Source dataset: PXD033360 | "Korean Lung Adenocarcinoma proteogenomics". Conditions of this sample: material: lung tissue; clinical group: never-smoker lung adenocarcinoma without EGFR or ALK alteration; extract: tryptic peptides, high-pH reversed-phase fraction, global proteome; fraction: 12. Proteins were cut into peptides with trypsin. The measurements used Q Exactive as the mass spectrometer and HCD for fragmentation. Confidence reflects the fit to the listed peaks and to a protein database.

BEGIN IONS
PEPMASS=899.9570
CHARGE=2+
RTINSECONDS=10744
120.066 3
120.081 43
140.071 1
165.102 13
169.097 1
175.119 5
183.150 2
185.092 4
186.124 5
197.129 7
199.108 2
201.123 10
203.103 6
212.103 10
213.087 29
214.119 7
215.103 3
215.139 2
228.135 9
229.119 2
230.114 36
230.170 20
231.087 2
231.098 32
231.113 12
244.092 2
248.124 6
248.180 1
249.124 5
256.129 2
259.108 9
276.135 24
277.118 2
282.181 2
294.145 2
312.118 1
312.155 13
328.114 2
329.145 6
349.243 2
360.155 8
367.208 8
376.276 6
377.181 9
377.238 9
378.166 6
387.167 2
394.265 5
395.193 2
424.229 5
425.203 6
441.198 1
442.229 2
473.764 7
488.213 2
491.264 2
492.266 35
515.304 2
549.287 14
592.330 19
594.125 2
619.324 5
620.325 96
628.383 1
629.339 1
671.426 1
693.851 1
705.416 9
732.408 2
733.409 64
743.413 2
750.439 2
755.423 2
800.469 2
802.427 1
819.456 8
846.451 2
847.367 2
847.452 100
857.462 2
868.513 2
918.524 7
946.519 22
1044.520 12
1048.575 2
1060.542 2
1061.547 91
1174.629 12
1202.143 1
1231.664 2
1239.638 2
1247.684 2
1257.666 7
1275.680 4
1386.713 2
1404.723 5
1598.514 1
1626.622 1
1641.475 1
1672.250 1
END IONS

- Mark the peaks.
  {"120.07": "y1", "120.08": "immonium F", "186.12": "NV-CO internal", "197.13": "LT-H2O internal", "201.12": "DL-CO internal", "214.12": "NV internal", "215.10": "VD internal", "215.14": "LT internal", "228.14": "LN internal", "229.12": "DL internal", "230.11": "y2-H2O", "230.17": "cleaved tag", "231.10": "y2-NH3", "244.09": "DGA internal", "248.12": "y2", "249.12": "EF-CO internal", "259.11": "EF-H2O internal", "276.14": "FQ internal", "277.12": "EF internal", "329.15": "NVD internal", "349.24": "a1", "377.18": "y3-H2O", "377.24": "b1", "378.17": "y3-NH3", "395.19": "y3", "442.23": "LNVD internal", "492.27": "b2", "549.29": "b3", "592.33": "a4", "620.33": "b4", "705.42": "a5", "733.41": "b5", "819.46": "a6", "847.45": "b6", "918.52": "a7", "946.52": "b7", "1044.52": "b8-NH3", "1061.55": "b8", "1174.63": "b9", "1247.68": "a10", "1257.67": "b10-H2O", "1275.68": "b10", "1386.71": "b11-H2O", "1404.72": "b11"}

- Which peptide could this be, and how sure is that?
    (+229.16)-FDGALNVDLTEFQT (prob. 99%)

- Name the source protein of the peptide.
  Tubulin alpha-1A chain (TUBA1A, Q71U36), residues 244 to 257; it is shared, with other genes numbering 7.

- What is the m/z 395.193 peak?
  Assignment for m/z 395.193: y3, i.e. the last 3 residues (FQT), charge 1+.

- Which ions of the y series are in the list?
  y1, y2 and y3.